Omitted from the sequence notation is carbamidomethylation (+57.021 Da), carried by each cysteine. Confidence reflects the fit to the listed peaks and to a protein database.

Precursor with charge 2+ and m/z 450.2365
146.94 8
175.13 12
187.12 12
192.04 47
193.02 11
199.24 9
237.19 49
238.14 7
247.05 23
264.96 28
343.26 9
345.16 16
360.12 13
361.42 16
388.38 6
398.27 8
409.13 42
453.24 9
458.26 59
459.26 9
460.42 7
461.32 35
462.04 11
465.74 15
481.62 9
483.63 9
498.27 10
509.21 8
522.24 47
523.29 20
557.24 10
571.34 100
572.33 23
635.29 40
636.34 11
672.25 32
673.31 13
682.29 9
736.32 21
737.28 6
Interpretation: YTIISM(ox)R
Certainty: 99%
Modifications: oxidation on M6
Elemental formula: C39H66N10O12S
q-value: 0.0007
Protein: Acetylornithine aminotransferase (argD, D6GTY0)
Protein positions: 134-140
Taxon: Filifactor alocis
Order not fixed by the main ion series: S5-M6
Interpreted peaks: 237.19 is a2+ | 522.24 is y4+ | 409.13 is y3+ | 635.29 is y5+ | 264.96 is b2+ | 247.05 is b2-H2O+ | 736.32 is y6+ | 523.29 is y4+ isotope | 360.12 is b3-H2O+ | 175.13 is y1+ | 636.34 is y5+ isotope | 737.28 is y6+ isotope

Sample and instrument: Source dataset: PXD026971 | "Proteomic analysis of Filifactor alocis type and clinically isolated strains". This one is from Filifactor alocis. Proteolytic enzyme: trypsin. Mass spectrometer Orbitrap Fusion, fragmentation HCD. Fragment m/z values are accurate only to about 0.5.